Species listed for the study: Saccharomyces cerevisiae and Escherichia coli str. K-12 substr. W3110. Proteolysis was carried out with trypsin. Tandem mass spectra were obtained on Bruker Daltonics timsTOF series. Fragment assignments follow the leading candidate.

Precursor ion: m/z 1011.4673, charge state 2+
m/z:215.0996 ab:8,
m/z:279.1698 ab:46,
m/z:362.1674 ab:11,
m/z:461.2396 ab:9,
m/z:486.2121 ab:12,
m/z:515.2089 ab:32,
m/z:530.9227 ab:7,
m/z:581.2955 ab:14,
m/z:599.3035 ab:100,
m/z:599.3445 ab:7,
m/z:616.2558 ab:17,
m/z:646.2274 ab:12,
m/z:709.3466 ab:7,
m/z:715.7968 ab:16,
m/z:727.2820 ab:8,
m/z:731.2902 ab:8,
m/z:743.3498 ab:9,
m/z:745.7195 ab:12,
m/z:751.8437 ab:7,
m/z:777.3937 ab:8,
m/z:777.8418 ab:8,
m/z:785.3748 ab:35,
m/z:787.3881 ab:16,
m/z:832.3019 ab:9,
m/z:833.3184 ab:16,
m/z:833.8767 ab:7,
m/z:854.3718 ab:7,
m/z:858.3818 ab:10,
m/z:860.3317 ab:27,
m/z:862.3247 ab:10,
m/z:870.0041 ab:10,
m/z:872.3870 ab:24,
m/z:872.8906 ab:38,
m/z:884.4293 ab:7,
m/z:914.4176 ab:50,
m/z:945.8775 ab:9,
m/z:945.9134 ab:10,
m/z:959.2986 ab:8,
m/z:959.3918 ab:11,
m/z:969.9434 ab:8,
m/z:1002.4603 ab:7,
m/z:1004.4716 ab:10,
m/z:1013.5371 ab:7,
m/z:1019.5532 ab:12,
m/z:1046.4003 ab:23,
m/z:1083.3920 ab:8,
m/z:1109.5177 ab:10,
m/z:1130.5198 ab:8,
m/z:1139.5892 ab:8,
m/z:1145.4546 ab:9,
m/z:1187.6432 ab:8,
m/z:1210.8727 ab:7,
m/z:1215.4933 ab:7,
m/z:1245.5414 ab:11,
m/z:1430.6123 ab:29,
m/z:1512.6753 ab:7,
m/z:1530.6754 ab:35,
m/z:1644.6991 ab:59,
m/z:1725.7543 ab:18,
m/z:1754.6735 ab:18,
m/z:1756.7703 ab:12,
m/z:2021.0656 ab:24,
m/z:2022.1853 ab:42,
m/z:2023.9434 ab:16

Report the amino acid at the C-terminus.
Leucine or isoleucine (L/I)

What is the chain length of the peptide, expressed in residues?
Residues: 18.

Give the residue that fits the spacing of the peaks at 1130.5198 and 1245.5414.
Between the peaks lies a gap of 115.0216, matching aspartate (D), for which the residue mass is 115.0269.

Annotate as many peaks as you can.
279.1698 y2 +FI, 486.2121 b5, 599.3035 b6 +I, 785.3748 b7 +W, 914.4176 b8 +E, 1130.5198 b10 +DT, 1245.5414 b11 +D, 1430.6123 b13 +GQ, 1644.6991 b15 +VD, 581.2955 b6-H2O, 1512.6753 b14-NH3, 1725.7543 b16-H2O, 1002.4603 precursor-H2O 2+, 362.1674 internal DVF, 461.2396 internal VDVF

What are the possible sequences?
TTGPEIWEDTDGQVDVFI
Confidence in the match: firm, 99%

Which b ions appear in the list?
b5, b6, b7, b8, b10, b11, b13 and b15.

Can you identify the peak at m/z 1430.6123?
That peak, m/z 1430.6123, is b13: the first 13 residues (TTGPEIWEDTDGQ), charge 1+.

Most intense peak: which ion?
The ion b6 gives the peak at m/z 599.3035; it corresponds to the first 6 residues (TTGPEI), charge 1+.

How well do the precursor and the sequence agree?
The theoretical m/z is 1011.4706, which gives an error of -3.2 ppm.